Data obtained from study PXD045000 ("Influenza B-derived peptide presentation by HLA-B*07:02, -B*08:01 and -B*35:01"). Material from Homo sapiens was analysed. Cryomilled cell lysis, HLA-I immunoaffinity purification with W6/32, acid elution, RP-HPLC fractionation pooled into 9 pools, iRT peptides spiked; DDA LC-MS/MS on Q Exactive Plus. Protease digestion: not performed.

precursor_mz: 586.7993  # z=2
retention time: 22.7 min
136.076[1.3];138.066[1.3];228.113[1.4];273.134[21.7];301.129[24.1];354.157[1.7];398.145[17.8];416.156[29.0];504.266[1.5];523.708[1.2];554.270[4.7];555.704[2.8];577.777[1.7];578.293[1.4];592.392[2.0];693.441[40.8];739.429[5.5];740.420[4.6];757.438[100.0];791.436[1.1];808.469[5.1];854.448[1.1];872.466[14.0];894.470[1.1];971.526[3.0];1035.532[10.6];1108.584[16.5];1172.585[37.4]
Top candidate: HYDPPRKLM[Oxidation], probability 0.99
Calculated monoisotopic mass: 1171.5808 Da; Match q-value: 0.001; Measured neutral mass: 1171.584 Da; Order not fixed by the main ion series: P4-M9
Assigned peaks: 757.438 -> y6, 693.441 -> y6-CH4SO, 1172.585 -> prec, 416.156 -> b3, 301.129 -> b2, 273.134 -> a2, 398.145 -> b3-H2O, 872.466 -> y7, 1035.532 -> y8, 808.469 -> y7-CH4SO, 740.420 -> y6-NH3, 971.526 -> y8-CH4SO, 592.392 -> internal-PPRKL, 136.076 -> immonium Y, 854.448 -> y7-H2O